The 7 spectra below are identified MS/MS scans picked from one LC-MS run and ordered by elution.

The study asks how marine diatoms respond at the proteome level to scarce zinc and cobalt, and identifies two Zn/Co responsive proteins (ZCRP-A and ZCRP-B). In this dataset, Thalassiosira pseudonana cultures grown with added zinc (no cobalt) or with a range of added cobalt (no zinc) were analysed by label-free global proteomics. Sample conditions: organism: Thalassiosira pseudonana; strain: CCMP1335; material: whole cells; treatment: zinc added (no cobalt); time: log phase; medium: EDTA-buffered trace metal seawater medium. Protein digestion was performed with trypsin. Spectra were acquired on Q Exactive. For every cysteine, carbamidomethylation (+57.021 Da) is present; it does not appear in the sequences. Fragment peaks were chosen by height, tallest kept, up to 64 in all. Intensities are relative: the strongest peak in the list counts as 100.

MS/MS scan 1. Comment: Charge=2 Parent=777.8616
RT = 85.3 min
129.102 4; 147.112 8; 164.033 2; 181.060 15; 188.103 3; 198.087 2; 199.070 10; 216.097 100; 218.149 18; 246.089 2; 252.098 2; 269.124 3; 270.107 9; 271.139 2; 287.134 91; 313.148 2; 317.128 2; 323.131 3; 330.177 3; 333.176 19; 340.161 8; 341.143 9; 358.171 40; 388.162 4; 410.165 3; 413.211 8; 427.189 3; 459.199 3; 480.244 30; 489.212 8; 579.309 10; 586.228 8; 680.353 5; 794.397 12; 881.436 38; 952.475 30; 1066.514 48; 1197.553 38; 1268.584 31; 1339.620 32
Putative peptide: SQAAMNASNTVFDAK (prob. 99%)
Measured neutral mass: 1553.709 Da
Peak labels: y1-H2O = 129.102; y1 = 147.112; a2 = 188.103; b2-H2O = 198.087; b2-NH3 = 199.070; b2 = 216.097; y2 = 218.149; int. MN = 246.089; b3-H2O = 269.124; b3-NH3 = 270.107; int. QAA = 271.139; b3 = 287.134; int. AMN = 317.128; a4 = 330.177; y3 = 333.176; b4-H2O = 340.161; b4-NH3 = 341.143; b4 = 358.171; int. AAMN = 388.162; y4 = 480.244; b5 = 489.212; y5 = 579.309; b6-NH3 = 586.228; y6 = 680.353; y7 = 794.397; y8 = 881.436; y9 = 952.475; y10 = 1066.514; y11 = 1197.553; y12 = 1268.584; y13 = 1339.620

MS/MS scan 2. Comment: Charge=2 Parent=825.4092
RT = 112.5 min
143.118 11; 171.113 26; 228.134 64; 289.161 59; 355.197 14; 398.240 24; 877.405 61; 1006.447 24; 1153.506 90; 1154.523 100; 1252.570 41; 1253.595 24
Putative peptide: AVVQVFEGTSDIDNR (prob. 90%)
Measured neutral mass: 1648.804 Da
Peak labels: a2 = 143.118; b2 = 171.113; int. VQ = 228.134; y2 = 289.161; b4 = 398.240; y8 = 877.405; y9 = 1006.447; y10 = 1153.506; y11 = 1252.570

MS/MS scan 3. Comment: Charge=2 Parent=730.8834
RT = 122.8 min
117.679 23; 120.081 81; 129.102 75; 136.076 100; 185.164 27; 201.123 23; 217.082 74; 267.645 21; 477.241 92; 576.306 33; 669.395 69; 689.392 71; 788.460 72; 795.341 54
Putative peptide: SEVDEIVLVGGSTR (prob. 90%)
Measured neutral mass: 1459.752 Da
Peak labels: b2 = 217.082; y5 = 477.241; y6 = 576.306; y7 = 689.392; y8 = 788.460

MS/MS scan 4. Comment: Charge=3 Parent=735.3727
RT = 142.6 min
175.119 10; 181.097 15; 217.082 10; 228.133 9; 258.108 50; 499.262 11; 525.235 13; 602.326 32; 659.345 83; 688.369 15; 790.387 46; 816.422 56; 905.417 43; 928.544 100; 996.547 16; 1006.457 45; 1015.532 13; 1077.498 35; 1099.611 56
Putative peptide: IPSAVGYQPTLATDMGGLQER (prob. 90%)
Measured neutral mass: 2203.096 Da
Peak labels: y1 = 175.119; int. TD = 217.082; int. AVG = 228.133; int. QE = 258.108; y5 = 602.326; y6 = 659.345; b7 = 688.369; y7 = 790.387; b8 = 816.422; y8 = 905.417; y9 = 1006.457; y10 = 1077.498

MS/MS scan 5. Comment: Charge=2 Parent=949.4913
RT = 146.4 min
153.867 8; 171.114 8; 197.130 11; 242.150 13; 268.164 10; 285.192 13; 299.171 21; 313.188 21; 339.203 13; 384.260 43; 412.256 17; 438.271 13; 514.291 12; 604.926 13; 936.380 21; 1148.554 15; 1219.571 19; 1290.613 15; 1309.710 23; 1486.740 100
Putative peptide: VAAGLPVAAVINCADNSGAK (prob. 90%)
Measured neutral mass: 1896.968 Da
Peak labels: b2 = 171.114; int. PV = 197.130; b3 = 242.150; int. GLP = 268.164; b4 = 299.171; int. AAGL = 313.188; int. AGLP = 339.203; a5 = 384.260; b5 = 412.256; int. PVAAV = 438.271; y9 = 936.380; y11 = 1148.554; y12 = 1219.571; y13 = 1290.613; y15 = 1486.740

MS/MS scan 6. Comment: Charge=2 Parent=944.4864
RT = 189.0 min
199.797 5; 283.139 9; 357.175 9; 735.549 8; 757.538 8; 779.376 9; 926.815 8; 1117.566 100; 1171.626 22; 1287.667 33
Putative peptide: IENMLGIPQLSTGDMLR (prob. 90%)
Measured neutral mass: 1886.958 Da
Peak labels: b3 = 357.175; y7 = 779.376; y10 = 1117.566; y12 = 1287.667

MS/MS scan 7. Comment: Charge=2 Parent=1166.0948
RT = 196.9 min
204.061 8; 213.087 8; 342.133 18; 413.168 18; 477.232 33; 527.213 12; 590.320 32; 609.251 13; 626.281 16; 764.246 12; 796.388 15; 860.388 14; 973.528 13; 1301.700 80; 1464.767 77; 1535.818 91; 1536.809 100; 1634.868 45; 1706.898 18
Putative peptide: GINPDEAVAYGATVQAAILSGADK (prob. 90%)
Measured neutral mass: 2330.175 Da
Peak labels: int. PD = 213.087; int. PDE = 342.133; int. PDEA = 413.168; y5 = 477.232; y6 = 590.320; b6-NH3 = 609.251; b6 = 626.281; b8 = 796.388; y10 = 973.528; y14 = 1301.700; y15 = 1464.767; y16 = 1535.818; y16 M+1 = 1536.809; y17 = 1634.868